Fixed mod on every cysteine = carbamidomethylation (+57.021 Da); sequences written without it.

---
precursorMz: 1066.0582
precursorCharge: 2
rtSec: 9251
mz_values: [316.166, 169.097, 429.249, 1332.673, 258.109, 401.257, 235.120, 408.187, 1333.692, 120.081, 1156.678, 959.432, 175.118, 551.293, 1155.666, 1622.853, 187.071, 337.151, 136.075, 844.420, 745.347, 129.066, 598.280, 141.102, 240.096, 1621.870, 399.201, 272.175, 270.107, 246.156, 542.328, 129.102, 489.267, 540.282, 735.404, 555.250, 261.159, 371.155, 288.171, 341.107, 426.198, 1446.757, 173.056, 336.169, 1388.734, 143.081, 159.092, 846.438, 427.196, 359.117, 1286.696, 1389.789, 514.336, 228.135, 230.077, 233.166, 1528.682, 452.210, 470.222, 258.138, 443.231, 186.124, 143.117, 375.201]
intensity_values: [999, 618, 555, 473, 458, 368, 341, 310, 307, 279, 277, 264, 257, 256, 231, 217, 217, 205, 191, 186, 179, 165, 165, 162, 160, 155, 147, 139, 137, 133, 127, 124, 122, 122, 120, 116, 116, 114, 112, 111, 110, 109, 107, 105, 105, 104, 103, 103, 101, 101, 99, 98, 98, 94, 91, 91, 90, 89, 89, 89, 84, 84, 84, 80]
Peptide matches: {"EQPAFLLPGDTVQFVDVQK": "90%"}
Modified residues: none | Precursor error: +1.0 ppm | Bonds covered: 5 of 18 | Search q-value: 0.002 | Source protein: Allophanate hydrolase (PMI3558, B4EWF0)
Ions assigned: internal PAF 316.17 | internal PAFL 429.25 | y12+ 1332.67 | b2+ 258.11 | b4-H2O+ 408.19 | Imm-F 120.08 | b3-H2O+ 337.15 | internal PGDTVQ 598.28 | b2-H2O+ 240.10 | internal PGD 270.11 | y1-H2O+ 129.10 | y4+ 489.27 | y6+ 735.40 | b5-H2O+ 555.25 | internal PGDT 371.16 | b4+ 426.20 | y7-NH3+ 846.44 | internal PGDTV 470.22 | internal VQF 375.20

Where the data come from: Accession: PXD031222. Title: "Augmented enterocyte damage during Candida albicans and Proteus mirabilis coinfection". The study's record names Candida albicans and Proteus mirabilis HI4320. The study asks why coinfection of enterocytes with Candida albicans and Proteus mirabilis causes more host cell damage than either microbe alone. For proteomics, P. mirabilis was grown in plain cell culture medium (KBM) or in Candida-conditioned KBM (CCM) for 5 h. Bacterial pellets (proteome) and supernatants (secretome) were analysed to compare hemolysin HpmA abundance. Experimental condition: strain: HI4320; medium: KBM cell culture medium; treatment: none (unconditioned medium); time: 5 h. Proteolytic enzyme: trypsin. Analysis was carried out on Q Exactive HF.